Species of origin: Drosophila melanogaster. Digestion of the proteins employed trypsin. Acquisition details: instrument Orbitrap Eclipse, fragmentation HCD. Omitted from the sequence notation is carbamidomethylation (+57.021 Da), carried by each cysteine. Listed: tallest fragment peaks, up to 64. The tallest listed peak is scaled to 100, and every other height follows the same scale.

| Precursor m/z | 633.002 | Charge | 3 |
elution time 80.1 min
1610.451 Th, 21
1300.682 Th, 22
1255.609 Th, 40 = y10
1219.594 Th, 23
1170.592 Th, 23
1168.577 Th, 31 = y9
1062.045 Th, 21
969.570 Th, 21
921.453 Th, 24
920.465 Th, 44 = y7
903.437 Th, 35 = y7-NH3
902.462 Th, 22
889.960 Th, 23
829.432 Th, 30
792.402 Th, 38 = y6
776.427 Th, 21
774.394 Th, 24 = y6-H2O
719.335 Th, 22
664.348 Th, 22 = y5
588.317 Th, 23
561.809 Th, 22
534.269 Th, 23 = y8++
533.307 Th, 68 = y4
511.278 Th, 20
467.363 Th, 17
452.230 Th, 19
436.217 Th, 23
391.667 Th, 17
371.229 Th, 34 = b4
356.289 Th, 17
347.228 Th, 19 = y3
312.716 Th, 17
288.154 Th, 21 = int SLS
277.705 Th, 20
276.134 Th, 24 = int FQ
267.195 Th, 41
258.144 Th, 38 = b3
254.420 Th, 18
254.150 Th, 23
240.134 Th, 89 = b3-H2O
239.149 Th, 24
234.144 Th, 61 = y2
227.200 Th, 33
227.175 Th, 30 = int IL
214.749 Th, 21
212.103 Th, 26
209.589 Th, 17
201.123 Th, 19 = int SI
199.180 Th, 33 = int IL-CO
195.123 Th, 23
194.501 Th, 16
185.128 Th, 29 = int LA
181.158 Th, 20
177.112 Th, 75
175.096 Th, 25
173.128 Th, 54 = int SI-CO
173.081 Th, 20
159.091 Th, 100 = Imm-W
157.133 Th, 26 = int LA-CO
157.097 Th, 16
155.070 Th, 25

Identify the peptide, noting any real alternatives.
GSILASLSTFQQMWISK
ID confidence: 0.99

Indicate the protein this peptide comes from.
Actin-5C (Act5C, P10987), residues 344 to 360; it is shared, with other genes numbering 7.